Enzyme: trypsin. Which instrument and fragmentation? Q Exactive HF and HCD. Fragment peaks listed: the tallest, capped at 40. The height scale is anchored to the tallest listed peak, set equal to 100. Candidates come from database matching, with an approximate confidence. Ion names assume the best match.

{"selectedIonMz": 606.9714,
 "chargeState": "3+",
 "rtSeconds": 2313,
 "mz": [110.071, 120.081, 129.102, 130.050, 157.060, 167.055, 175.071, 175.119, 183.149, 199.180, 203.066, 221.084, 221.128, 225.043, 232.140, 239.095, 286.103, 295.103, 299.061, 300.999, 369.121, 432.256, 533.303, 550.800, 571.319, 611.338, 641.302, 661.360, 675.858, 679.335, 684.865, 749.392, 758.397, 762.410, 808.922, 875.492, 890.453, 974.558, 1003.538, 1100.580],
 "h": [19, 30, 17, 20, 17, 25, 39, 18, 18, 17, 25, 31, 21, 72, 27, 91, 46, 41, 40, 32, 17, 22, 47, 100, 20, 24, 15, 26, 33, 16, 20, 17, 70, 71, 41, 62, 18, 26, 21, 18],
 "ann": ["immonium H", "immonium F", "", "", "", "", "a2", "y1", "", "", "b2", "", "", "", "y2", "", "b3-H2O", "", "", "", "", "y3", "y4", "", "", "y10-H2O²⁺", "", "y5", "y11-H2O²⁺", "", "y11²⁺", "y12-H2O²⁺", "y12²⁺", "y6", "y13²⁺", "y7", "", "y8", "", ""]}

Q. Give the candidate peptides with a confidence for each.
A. DSTFEQHVLTQTK[Lactyl]GR
Match confidence: 90%

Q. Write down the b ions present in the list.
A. b2.

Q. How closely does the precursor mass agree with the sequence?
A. We calculate m/z 606.9709, so the error is +0.9 ppm.

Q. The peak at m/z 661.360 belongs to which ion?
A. That peak, m/z 661.360, is y5: the last 5 residues (QTKGR), charge 1+.